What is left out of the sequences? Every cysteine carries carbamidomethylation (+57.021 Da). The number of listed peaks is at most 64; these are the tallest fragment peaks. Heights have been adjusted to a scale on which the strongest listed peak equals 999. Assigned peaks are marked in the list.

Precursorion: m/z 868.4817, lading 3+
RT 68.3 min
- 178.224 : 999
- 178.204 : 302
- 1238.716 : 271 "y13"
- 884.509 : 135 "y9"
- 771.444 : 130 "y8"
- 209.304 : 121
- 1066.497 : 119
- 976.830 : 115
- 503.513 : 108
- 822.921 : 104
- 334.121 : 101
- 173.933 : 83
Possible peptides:
1. GNVYIHPTAK(+114.04)VAPSAVLGPNVSIGK | tentative, 60%
2. something else | tentative, 40%
Measured neutral mass: 2602.423 Da

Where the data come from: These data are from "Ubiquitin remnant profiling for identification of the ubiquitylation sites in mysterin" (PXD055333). Sample: Homo sapiens. Digestion enzyme: trypsin. Acquisition details: instrument Orbitrap Fusion Lumos, fragmentation HCD.